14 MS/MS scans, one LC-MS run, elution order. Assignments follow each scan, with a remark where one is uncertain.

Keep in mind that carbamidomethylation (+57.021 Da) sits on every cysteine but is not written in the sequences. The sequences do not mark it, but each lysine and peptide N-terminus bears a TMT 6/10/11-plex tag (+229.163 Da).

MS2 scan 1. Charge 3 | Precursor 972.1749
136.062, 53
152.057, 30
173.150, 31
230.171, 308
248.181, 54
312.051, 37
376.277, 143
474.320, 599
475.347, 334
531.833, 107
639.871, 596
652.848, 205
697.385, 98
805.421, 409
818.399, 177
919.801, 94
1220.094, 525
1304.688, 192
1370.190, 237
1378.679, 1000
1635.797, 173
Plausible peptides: {"SGKNSQEDSEDSEDKDVK at M+1": "90%"}
Annotated peaks: {"tag ion": 230.171, "y1": 376.277, "y4++": 474.320, "y2": 475.347, "y5++": 531.833, "y7++": 639.871, "b8++": 652.848, "y8++": 697.385, "y10++": 805.421, "b11++": 818.399, "b16++": 1220.094, "b8": 1304.688, "b11": 1635.797}

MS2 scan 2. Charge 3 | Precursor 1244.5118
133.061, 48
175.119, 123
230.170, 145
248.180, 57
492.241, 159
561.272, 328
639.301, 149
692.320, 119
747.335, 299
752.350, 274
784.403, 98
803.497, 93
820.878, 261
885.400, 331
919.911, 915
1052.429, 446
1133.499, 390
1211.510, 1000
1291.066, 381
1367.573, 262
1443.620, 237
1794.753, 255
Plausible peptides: {"SEDADRCTLPEHES[+79.9663]PSQDISDACEAESTER at M+1": "90%"}
Annotated peaks: {"y1": 175.119, "tag ion": 230.170, "y4": 492.241, "b3": 561.272, "b9++": 639.301, "y6": 692.320, "b5": 747.335, "b11++": 752.350, "b12++": 820.878, "b13++": 885.400, "b14-H3PO4++": 919.911, "y9": 1052.429, "b18-H3PO4++": 1133.499, "b21-H3PO4++": 1291.066, "y12": 1367.573, "y25-H3PO4++": 1443.620, "y16": 1794.753}

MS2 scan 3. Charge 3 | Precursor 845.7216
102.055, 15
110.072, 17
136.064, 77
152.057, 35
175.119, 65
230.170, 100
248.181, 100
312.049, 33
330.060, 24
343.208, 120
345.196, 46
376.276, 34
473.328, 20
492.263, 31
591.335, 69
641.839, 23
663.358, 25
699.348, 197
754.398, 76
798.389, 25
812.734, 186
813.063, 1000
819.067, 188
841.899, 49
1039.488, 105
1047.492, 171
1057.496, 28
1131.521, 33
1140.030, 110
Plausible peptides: {"DFVYPSSTRDPSASNGGGS[+79.9663]PAR at M+1": "80%", "DFVYPSSTRDPSAS[+79.9663]NGGGSPAR at M+1": "5%"}
Too few site-determining ions to place the modification firmly.
Annotated peaks (first sequence): {"y1": 175.119, "tag ion": 230.170, "y3": 343.208, "b1": 345.196, "b2": 492.263, "b3": 591.335, "b9++": 641.839, "b10++": 699.348, "b4": 754.398, "prec-H3PO4+++": 812.734, "prec-H3PO4+++ M+1": 813.063, "y18-H3PO4++": 841.899, "y12-H3PO4": 1039.488, "b19-H3PO4++": 1047.492}

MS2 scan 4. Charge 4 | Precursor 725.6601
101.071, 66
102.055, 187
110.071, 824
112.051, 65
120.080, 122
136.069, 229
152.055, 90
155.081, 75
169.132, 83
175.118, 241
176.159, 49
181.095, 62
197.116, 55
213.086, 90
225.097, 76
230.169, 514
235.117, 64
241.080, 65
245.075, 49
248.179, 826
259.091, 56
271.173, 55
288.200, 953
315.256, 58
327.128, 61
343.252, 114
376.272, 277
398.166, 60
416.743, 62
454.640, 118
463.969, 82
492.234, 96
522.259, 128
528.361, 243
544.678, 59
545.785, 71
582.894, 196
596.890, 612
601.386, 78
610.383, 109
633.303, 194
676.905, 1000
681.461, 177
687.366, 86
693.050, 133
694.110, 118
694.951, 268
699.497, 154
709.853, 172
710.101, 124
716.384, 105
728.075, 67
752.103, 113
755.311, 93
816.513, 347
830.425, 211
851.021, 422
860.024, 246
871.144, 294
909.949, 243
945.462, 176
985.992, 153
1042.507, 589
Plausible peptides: {"IIIKEHPVIESHPDNALEDLR at M+3": "99%"}
Annotated peaks: {"imm(E)": 102.055, "imm(H)": 110.071, "y1": 175.118, "tag ion": 230.169, "y2-NH3": 271.173, "y2": 288.200, "a1": 315.256, "int. PDN": 327.128, "b1": 343.252, "int. PDNA": 398.166, "b5++": 528.361, "b6++": 596.890, "b8++": 694.951, "y6": 716.384, "y7": 830.425, "b11-NH3++": 851.021, "y8": 945.462, "y9": 1042.507}

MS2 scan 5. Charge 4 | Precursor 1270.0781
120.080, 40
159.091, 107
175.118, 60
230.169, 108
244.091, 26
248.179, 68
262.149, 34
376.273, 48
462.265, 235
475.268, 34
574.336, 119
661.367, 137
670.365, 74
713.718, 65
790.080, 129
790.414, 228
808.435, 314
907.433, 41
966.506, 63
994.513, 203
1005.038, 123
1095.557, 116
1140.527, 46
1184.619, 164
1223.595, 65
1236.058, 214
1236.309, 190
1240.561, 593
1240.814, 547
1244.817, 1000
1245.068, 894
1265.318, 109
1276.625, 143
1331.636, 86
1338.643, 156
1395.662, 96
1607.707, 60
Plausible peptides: {"STGVSFWTQDSDENEQEQQS[+79.9663]DTEEGSNKKETQTDSISR at M+2": "35%", "STGVSFWTQDS[+79.9663]DEN[+0.9840]EQEQQSDTEEGSNKKETQTDSISR at M+1": "20%", "STGVSFWTQDS[+79.9663]DENEQEQQSDTEEGSNKKETQTDSISR at M+2": "20%"}
Annotated peaks (first sequence): {"imm(F)": 120.080, "imm(W)": 159.091, "y1": 175.118, "tag ion": 230.169, "int. QD": 244.091, "y2": 262.149, "y4": 462.265, "b3": 475.268, "b4": 574.336, "b5": 661.367, "y14+++": 670.365, "y17+++": 790.080, "y17+++ M+1": 790.414, "b6": 808.435, "y8": 907.433, "b7": 994.513, "b8": 1095.557, "y17++": 1184.619, "prec-NH3++++": 1265.318, "y19-H3PO4++": 1276.625, "b10": 1338.643}

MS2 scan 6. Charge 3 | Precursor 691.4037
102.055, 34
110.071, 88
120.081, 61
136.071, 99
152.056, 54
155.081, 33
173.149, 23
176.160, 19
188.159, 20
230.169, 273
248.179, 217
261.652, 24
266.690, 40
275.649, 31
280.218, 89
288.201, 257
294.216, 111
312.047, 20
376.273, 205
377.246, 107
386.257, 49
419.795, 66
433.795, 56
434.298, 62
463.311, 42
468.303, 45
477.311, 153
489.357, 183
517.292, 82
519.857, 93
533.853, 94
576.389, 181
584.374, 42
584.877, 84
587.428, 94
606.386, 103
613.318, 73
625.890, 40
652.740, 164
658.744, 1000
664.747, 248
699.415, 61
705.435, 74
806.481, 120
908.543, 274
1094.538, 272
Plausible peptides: {"KPS[+79.9663]ISITTESLK at M+1": "75%", "KPSIS[+79.9663]ITTESLK at M+1": "25%"}
Too few site-determining ions to place the modification firmly.
Annotated peaks (first sequence): {"imm(E)": 102.055, "tag ion": 230.169, "b1++": 294.216, "y1": 376.273, "b4-H3PO4++": 433.795, "b4-H3PO4++ M+1": 434.298, "b5-H3PO4++": 477.311, "y2": 489.357, "b5-H2O++": 517.292, "b6-H3PO4++": 533.853, "y3": 576.389, "b7-H3PO4++": 584.374, "b7-H3PO4++ M+1": 584.877, "b1": 587.428, "b9-H3PO4++": 699.415, "y4": 705.435, "y5": 806.481}

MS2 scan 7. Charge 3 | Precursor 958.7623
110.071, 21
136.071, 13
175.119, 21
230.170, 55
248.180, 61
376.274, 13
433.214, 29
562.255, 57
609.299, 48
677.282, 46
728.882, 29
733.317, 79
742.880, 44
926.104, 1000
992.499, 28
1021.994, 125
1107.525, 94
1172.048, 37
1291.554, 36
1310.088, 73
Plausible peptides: {"DSEGDSLGARPGLPYGLS[+79.9663]DDESGGGR at M+1": "90%"}
Annotated peaks: {"y1": 175.119, "tag ion": 230.170, "y5": 433.214, "y6": 562.255, "b10++": 609.299, "y7": 677.282, "b5": 733.317, "b13++": 742.880, "b18-H3PO4++": 992.499, "y21-H3PO4++": 1021.994, "b20-H3PO4++": 1107.525, "b21-H3PO4++": 1172.048, "y13-H3PO4": 1291.554}

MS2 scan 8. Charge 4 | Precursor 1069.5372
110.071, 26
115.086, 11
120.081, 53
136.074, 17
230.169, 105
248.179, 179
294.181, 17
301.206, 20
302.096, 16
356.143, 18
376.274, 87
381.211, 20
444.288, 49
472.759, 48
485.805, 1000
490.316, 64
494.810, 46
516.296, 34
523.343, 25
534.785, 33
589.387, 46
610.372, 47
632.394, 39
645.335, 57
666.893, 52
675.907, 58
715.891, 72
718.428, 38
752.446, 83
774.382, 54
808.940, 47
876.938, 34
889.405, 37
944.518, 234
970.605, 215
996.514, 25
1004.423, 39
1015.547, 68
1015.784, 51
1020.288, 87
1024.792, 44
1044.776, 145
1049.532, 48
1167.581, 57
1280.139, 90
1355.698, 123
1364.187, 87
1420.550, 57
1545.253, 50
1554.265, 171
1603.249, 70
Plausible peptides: {"AKTQT[+79.9663]PPVSPAPQPTEERLPSS[+79.9663]PVYEDAASFK at M+2": "45%", "AKTQTPPVS[+79.9663]PAPQPTEERLPSS[+79.9663]PVYEDAASFK at M+2": "20%", "AKTQT[+79.9663]PPVSPAPQPTEERLPS[+79.9663]SPVYEDAASFK at M+2": "10%"}
Too few site-determining ions to place the modification firmly.
Annotated peaks (first sequence): {"imm(F)": 120.081, "imm(Y)": 136.074, "tag ion": 230.169, "int. PPV": 294.181, "b1": 301.206, "y1": 376.274, "int. PPVS": 381.211, "b4++": 444.288, "b5-H3PO4++": 485.805, "y2": 523.343, "y3": 610.372, "b8-H3PO4++": 632.394, "b9-H3PO4++": 675.907, "b9-H2O++": 715.891, "y5": 752.446, "b11++": 808.940, "b5-H3PO4": 970.605, "y7": 996.514, "y19-H3PO4++": 1167.581, "y21-H3PO4++": 1280.139, "y10": 1355.698, "y23-H3PO4++": 1364.187}

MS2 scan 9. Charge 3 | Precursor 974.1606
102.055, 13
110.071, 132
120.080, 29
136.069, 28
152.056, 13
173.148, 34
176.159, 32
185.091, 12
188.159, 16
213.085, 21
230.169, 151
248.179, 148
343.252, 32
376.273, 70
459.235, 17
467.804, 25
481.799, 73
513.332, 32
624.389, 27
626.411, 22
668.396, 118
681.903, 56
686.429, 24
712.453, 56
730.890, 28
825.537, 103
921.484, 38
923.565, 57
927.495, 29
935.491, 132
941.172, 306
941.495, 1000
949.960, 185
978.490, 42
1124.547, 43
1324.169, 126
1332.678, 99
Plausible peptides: {"LTLEGLEEDDDDRVS[+79.9663]PTVLHK at M+1": "85%"}
Annotated peaks: {"imm(E)": 102.055, "imm(H)": 110.071, "tag ion": 230.169, "b1": 343.252, "y1": 376.273, "y2": 513.332, "y9-H3PO4++": 624.389, "y3": 626.411, "y10-H3PO4++": 681.903, "b4": 686.429, "y10++": 730.890, "prec-H3PO4+++": 941.172, "b15-H3PO4++": 949.960}

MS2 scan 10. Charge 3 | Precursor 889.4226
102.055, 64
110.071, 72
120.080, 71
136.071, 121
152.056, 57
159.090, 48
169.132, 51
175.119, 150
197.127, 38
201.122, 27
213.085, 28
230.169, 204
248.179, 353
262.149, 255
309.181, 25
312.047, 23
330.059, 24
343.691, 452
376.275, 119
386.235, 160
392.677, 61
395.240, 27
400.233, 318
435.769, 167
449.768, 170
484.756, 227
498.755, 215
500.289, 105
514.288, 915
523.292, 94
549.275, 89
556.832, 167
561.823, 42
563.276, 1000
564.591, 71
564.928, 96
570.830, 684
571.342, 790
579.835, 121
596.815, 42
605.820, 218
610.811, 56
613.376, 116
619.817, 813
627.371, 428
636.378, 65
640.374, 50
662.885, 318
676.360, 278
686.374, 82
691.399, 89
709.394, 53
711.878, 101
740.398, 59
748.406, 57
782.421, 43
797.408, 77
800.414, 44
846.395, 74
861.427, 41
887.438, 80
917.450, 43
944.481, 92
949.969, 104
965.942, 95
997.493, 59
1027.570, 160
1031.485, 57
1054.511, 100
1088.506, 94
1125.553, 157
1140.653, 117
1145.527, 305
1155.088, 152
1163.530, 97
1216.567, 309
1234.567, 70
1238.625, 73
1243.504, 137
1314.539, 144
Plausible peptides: {"SRSGS[+79.9663]IVELIAGGGSSCS[+79.9663]PVLSR at M+1": "75%", "S[+79.9663]RSGSIVELIAGGGSSCS[+79.9663]PVLSR at M+1": "20%"}
Too few site-determining ions to place the modification firmly.
Annotated peaks (first sequence): {"imm(E)": 102.055, "int. PV-CO": 169.132, "y1": 175.119, "int. PV": 197.127, "int. LS": 201.122, "tag ion": 230.169, "y2": 262.149, "b4++": 309.181, "b5-H3PO4++": 343.691, "b5++": 392.677, "b6-H3PO4++": 400.233, "b7-H3PO4++": 449.768, "b7++": 498.755, "b8-H3PO4++": 514.288, "b8++": 563.276, "b9-H3PO4++": 570.830, "b9-H2O++": 610.811, "b9++": 619.817, "b10-H3PO4++": 627.371, "y6-H3PO4": 640.374, "b11-H3PO4++": 662.885, "b10++": 676.360, "b5-H3PO4": 686.374, "b12-H3PO4++": 691.399, "b11++": 711.878, "b12++": 740.398, "b14++": 797.408, "y7-H3PO4": 800.414, "y8-H3PO4": 887.438, "b8-H3PO4": 1027.570, "y10-H3PO4": 1031.485, "y11-H3PO4": 1088.506, "b8": 1125.553, "b9-H3PO4": 1140.653, "y12-H3PO4": 1145.527, "y13-H3PO4": 1216.567, "b9": 1238.625, "y12": 1243.504, "y13": 1314.539}

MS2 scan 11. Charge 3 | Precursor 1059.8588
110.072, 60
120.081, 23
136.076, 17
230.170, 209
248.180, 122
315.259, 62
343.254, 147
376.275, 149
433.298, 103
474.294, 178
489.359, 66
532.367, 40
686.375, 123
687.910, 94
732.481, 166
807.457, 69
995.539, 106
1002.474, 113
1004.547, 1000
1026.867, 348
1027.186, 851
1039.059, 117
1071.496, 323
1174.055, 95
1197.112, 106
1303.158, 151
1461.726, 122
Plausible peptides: {"IMPDSNDS[+79.9663]PPAEREPGEVVDSLVGK at M+1": "90%"}
Annotated peaks: {"tag ion": 230.170, "a1": 315.259, "b1": 343.254, "y1": 376.275, "y2": 433.298, "b2": 474.294, "y3": 532.367, "b4": 686.375, "y5": 732.481, "y13++": 807.457, "y17-H2O++": 995.539, "b7": 1002.474, "y17++": 1004.547, "prec-H3PO4+++": 1026.867, "y18-H3PO4++": 1039.059, "b8-H3PO4": 1071.496, "b20-H3PO4++": 1174.055, "y21-H3PO4++": 1197.112, "y23-H3PO4++": 1303.158}

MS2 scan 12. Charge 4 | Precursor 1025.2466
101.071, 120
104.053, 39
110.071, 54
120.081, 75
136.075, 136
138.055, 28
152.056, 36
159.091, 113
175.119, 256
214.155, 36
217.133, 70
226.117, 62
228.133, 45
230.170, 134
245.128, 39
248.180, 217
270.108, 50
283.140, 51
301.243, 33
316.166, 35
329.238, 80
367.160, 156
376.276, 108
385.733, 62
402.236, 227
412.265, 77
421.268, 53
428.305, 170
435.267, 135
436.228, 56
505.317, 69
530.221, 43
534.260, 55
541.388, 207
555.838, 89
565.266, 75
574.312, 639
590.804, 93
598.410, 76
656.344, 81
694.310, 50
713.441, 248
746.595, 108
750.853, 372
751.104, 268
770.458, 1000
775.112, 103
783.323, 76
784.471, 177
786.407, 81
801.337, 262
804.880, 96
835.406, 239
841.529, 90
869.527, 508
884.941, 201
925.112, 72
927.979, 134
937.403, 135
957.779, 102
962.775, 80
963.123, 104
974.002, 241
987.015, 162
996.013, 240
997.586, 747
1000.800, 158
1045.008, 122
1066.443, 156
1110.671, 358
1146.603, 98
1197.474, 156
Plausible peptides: {"VVLGDGVQLPPGDYSTT[+79.9663]PGGTLFSTT[+79.9663]PGGTRIIYDR at M+1": "25%", "VVLGDGVQLPPGDYSTT[+79.9663]PGGTLFS[+79.9663]TTPGGTRIIYDR at M+1": "15%", "VVLGDGVQLPPGDYS[+79.9663]TTPGGTLFSTT[+79.9663]PGGTRIIYDR at M+1": "10%", "VVLGDGVQLPPGDYSTT[+79.9663]PGGT[+79.9663]LFSTTPGGTRIIYDR at M+1": "5%"}
Too few site-determining ions to place the modification firmly.
Annotated peaks (first sequence): {"imm(Q)": 101.071, "imm(F)": 120.081, "imm(Y)": 136.075, "y1": 175.119, "int. VQ": 228.133, "tag ion": 230.170, "int. PGD": 270.108, "a1": 301.243, "b1": 329.238, "int. PPGD": 367.160, "b2": 428.305, "int. PPGDY": 530.221, "b3": 541.388, "y10++": 574.312, "b4": 598.410, "b5": 713.441, "b6": 770.458, "a7": 841.529, "b7": 869.527, "y19-H3PO4++": 996.013, "b8": 997.586, "y19++": 1045.008, "b9": 1110.671}

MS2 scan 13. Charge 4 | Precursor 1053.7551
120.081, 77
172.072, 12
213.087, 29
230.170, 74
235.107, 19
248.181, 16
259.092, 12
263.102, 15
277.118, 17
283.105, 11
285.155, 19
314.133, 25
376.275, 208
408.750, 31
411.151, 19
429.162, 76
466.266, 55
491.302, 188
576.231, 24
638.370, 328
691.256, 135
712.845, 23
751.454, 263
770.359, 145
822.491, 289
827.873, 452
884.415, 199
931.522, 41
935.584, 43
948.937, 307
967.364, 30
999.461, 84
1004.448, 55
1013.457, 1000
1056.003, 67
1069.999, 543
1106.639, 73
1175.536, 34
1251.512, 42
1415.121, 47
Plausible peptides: {"NKDDECFGDDIEEIPDTDFDFEGNLALFDK at M+1": "98%"}
Annotated peaks: {"imm(F)": 120.081, "int. GN": 172.072, "int. PD": 213.087, "tag ion": 230.170, "int. DF-CO": 235.107, "int. EE": 259.092, "int. DF": 263.102, "int. FE": 277.118, "int. GNL": 285.155, "int. PDT": 314.133, "y1": 376.275, "b3++": 408.750, "int. PDTD": 429.162, "b4++": 466.266, "y2": 491.302, "int. PDTDF": 576.231, "y3": 638.370, "int. PDTDFD": 691.256, "b8++": 712.845, "y4": 751.454, "b9++": 770.359, "y5": 822.491, "b10++": 827.873, "b11++": 884.415, "b4": 931.522, "b12++": 948.937, "b13-H2O++": 1004.448, "b13++": 1013.457, "b14++": 1069.999, "y8": 1106.639, "b20++": 1415.121}

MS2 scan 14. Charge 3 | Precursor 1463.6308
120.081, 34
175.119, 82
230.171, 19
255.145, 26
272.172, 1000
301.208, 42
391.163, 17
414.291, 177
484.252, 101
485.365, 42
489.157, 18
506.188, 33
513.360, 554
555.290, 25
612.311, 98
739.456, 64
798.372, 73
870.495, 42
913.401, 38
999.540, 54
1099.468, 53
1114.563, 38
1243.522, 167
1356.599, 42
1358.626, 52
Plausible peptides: {"ALVPEM[+15.9949]EDEDEEDDSEDAINEFDFLGSGEDGEGAPDPR at M+3": "80%", "ALVPEM[+15.9949]EDEDEEDDSEDAIN[+0.9840]EFDFLGSGEDGEGAPDPR at M+2": "10%"}
Deamidation and a 13C precursor both add about 1 Da.
Annotated peaks (first sequence): {"imm(F)": 120.081, "y1": 175.119, "tag ion": 230.171, "y2-NH3": 255.145, "y2": 272.172, "b1": 301.208, "int. NEF": 391.163, "b2": 414.291, "y4": 484.252, "a3": 485.365, "int. NEFD": 506.188, "b3": 513.360, "y5": 555.290, "y6": 612.311, "b5": 739.456, "y8": 798.372, "y9": 913.401, "y11": 1099.468, "y13": 1243.522, "y14": 1356.599}

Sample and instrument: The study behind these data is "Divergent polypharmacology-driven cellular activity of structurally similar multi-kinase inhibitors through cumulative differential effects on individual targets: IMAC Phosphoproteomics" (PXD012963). Sample from Homo sapiens. The study compares two structurally related multi-kinase inhibitors, foretinib and cabozantinib, in lung cancer cells to explain their different anticancer activity. This dataset holds IMAC phosphoproteomics of H1155 cells treated with either drug or DMSO in duplicate, with all six samples combined in one TMT 6-plex pool and split into fractions. Conditions of this sample: strain: NCI-H1155; material: cells; health: lung cancer cell line; dose: 1 µM; time: 3 h; extract: IMAC phosphopeptide enrichment; tmt channels: DMSO vehicle, foretinib, cabozantinib (duplicates each). Cleaved with trypsin. Instrument used: Q Exactive.